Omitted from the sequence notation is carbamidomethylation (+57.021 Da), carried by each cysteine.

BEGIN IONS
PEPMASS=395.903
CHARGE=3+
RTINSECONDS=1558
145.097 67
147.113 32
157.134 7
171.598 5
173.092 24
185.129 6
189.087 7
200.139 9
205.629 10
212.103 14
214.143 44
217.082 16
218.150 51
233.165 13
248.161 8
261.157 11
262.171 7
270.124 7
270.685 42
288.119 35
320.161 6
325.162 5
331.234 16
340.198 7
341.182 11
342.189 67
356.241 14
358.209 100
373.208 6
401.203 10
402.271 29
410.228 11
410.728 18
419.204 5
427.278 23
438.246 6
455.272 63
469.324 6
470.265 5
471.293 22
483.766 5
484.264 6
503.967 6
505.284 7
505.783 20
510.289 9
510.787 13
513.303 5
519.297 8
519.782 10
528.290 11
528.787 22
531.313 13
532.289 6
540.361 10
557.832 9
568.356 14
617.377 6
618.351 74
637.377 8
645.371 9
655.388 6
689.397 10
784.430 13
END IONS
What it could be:
* ANRIISEAIAK, probability 0.99
Modifications: none | Elemental formula: C51H92N16O16 | Matched intensity: 44% | Protein match: Chromodomain-helicase-DNA-binding protein 9 (CHD9, Q3L8U1) | Location: 526-536 | Protein's organism: Homo sapiens | Neutral mass: 1184.687 Da | Order taken from the database: N2-R3
Identified fragments: y6 (618.351); b3 (342.189); b4 (455.272); y2 (218.150); SEA internal (288.119); y1 (147.113); y4 (402.271); a4 (427.278); y3 (331.234); b5 (568.356); b7 (784.430); y5 (531.313); ISEA internal (401.203); a5 (540.361); y2-H2O (200.139); y10++ (557.832); b6-H2O (637.377); b4-NH3 (438.246); b6 (655.388); b3-NH3 (325.162); y5-H2O (513.303); b3++ (171.598)

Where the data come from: Species listed for the study: Homo sapiens and Mus musculus. Sample conditions: genotype: JMJD5 catalytically dead mutant. The digestion used trypsin. Instrument: Orbitrap Fusion Lumos (fragmentation by HCD).